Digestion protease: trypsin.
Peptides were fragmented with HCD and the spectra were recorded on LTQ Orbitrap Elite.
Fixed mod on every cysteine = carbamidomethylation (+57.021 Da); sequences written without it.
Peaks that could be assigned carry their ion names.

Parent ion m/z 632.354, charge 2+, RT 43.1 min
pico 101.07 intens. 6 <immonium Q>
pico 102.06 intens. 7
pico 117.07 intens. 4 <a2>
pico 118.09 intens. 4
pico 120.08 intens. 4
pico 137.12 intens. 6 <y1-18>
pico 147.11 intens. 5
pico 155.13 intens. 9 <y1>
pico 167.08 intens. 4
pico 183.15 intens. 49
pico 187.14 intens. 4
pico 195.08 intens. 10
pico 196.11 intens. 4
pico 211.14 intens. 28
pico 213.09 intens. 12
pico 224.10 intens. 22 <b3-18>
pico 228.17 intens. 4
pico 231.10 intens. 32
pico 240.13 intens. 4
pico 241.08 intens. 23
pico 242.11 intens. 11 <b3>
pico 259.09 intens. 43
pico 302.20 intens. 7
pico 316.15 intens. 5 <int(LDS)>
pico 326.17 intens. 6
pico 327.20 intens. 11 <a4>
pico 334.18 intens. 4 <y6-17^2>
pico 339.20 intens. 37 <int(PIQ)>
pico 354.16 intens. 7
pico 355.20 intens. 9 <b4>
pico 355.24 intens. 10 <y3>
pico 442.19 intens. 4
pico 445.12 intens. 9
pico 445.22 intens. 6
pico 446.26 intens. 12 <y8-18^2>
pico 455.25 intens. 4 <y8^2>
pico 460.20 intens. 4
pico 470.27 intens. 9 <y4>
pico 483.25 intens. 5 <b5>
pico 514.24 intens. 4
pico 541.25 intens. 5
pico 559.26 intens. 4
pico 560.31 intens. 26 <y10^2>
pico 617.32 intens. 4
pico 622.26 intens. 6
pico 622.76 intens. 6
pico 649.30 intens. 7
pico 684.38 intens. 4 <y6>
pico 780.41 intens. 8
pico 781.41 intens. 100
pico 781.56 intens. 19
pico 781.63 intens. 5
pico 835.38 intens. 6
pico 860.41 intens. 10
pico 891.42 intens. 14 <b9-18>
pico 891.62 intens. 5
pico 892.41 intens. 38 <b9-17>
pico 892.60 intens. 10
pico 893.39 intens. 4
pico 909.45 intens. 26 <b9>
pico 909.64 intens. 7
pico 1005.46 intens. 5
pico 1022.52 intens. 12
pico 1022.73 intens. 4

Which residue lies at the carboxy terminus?
Lysine, symbol K.

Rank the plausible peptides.
GSPIQPTLDSLK(+8.01)
Estimated confidence: very strong

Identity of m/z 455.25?
m/z 455.25, ion y8^2, the last 8 residues (QPTLDSLK), charge 2+.